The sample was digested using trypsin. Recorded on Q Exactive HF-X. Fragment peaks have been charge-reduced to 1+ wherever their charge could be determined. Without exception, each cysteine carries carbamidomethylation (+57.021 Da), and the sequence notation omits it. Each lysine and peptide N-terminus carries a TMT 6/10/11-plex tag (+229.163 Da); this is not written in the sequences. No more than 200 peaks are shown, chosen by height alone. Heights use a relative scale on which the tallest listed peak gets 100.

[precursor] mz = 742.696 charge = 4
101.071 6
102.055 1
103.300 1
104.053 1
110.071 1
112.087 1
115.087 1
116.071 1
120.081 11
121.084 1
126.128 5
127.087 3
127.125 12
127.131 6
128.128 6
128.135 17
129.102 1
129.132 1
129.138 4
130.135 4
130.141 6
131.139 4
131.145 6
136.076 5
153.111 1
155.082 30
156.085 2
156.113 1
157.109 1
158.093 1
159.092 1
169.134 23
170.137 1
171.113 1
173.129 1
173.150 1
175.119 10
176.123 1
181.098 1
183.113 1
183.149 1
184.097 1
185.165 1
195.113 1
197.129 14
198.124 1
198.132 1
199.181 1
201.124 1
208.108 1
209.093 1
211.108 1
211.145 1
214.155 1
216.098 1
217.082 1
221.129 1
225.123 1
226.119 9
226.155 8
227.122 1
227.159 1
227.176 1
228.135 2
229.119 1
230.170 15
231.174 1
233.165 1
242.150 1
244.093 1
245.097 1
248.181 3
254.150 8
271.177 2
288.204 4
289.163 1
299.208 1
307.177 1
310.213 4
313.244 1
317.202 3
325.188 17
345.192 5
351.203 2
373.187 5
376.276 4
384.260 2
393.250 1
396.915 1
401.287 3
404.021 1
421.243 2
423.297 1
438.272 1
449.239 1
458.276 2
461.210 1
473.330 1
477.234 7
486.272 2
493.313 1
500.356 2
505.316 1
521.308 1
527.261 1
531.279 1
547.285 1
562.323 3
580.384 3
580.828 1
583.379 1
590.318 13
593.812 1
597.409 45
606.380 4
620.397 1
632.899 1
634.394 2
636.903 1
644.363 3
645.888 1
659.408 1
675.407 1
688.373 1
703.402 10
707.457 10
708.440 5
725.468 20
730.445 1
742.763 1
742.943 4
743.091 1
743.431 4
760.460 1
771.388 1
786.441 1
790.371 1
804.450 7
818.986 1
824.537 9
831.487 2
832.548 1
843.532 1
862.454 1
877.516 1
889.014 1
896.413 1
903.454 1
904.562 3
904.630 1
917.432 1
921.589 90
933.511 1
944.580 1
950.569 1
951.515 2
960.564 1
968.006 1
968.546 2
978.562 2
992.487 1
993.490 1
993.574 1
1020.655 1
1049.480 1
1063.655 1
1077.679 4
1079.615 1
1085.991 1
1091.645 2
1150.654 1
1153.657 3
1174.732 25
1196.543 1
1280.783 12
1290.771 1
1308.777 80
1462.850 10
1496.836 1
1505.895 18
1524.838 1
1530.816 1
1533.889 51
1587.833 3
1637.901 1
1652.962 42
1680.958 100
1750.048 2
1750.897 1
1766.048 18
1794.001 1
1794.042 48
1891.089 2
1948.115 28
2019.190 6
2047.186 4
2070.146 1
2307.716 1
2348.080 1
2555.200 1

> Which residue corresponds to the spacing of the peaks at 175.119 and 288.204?
For a gap of 113.085, the match is leucine or isoleucine (L/I), with residue mass 113.084.

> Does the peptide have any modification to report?
None.

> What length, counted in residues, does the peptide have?
It contains 23 residues.

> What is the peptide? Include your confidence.
SCLITFKPGAFIPGVPVQPVLLR, 0.99

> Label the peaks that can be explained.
{"175.119": "y1", "288.204": "y2", "401.287": "y3", "500.356": "y4", "597.409": "y5", "299.208": "y5++", "725.468": "y6", "824.537": "y7", "921.589": "y8", "1020.655": "y9", "1077.679": "y10", "1174.732": "y11", "317.202": "b1", "477.234": "b2", "590.318": "b3", "703.402": "b4", "804.450": "b5", "951.515": "b6", "1308.777": "b7", "1462.850": "b9", "1533.889": "b10", "1680.958": "b11", "1794.042": "b12", "1891.089": "b13", "1948.115": "b14", "2047.186": "b15", "157.109": "y1-H2O", "158.093": "y1-NH3", "271.177": "y2-NH3", "384.260": "y3-NH3", "580.384": "y5-NH3", "708.440": "y6-NH3", "904.562": "y8-NH3", "786.441": "b5-H2O", "933.511": "b6-H2O", "1290.771": "b7-H2O", "645.888": "b7-H2O++", "889.014": "b12-NH3++", "449.239": "a2", "562.323": "a3", "675.407": "a4", "1280.783": "a7", "1505.895": "a10", "1652.962": "a11", "1766.048": "a12", "2019.190": "a15", "127.087": "internal PG-CO", "155.082": "internal PG", "169.134": "internal VP-CO", "183.149": "internal IP-CO", "197.129": "internal VP", "198.124": "internal QP-CO", "199.181": "internal LI-CO", "211.145": "internal IP", "226.119": "internal QP", "227.176": "internal LI", "228.135": "internal VQ", "254.150": "internal PGV", "310.213": "internal PVL", "325.188": "internal PVQ", "351.203": "internal PGVP", "373.187": "internal PGAF", "423.297": "internal PVLL", "438.272": "internal QPVL", "486.272": "internal PGAFI", "521.308": "internal PVQPV", "583.379": "internal KPGA", "606.380": "internal TFK", "634.394": "internal PVQPVL", "659.408": "internal FKPG", "101.071": "immonium Q", "112.087": "immonium R-NH3", "120.081": "immonium F", "230.170": "tag ion", "126.128": "reporter ion", "127.125": "reporter ion", "127.131": "reporter ion", "128.128": "reporter ion", "128.135": "reporter ion", "129.132": "reporter ion", "129.138": "reporter ion", "130.135": "reporter ion", "130.141": "reporter ion", "131.139": "reporter ion", "131.145": "reporter ion", "121.084": "immonium F 13C", "156.085": "internal PG 13C", "170.137": "internal VP-CO 13C", "176.123": "y1 13C", "198.132": "internal VP 13C", "227.122": "internal QP 13C", "231.174": "tag ion 13C"}

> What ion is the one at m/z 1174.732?
What appears at m/z 1174.732 is y11, namely the last 11 residues (PGVPVQPVLLR), charge 1+.

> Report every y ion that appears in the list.
y1, y2, y3, y4, y5, y6, y7, y8, y9, y10 and y11.